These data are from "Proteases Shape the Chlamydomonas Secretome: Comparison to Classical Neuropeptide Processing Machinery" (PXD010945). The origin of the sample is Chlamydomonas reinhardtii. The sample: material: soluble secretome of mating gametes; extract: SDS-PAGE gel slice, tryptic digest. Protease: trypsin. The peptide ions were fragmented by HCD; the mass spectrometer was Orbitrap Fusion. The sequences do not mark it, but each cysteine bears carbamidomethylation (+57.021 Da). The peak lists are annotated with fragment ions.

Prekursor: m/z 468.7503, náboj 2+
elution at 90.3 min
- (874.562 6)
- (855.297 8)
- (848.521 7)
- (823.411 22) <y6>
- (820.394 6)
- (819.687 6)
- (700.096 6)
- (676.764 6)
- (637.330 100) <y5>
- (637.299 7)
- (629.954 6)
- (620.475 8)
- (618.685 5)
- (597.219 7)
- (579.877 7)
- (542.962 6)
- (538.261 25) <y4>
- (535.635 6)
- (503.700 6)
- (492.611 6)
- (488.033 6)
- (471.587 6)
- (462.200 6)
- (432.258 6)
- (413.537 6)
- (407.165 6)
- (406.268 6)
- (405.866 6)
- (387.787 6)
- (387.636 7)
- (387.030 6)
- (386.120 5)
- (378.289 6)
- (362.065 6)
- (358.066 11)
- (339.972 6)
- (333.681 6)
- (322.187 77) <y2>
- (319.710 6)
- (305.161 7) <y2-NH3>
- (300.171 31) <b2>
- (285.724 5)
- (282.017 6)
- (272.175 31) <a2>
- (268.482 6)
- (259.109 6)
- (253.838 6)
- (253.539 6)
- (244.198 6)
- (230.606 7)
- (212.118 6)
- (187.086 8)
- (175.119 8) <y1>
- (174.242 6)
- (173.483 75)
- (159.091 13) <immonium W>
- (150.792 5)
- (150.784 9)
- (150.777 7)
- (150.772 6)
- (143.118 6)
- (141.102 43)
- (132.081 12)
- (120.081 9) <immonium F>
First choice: LWVTDFR
P(correct): 98%
Theoretical neutral mass: 935.4865 Da
Error: -0.5 ppm
Source protein: ACT domain-containing protein (CHLRE_13g571300v5, A0A2K3CZS3)
Location: 118-124
Order taken from the database: T4-D5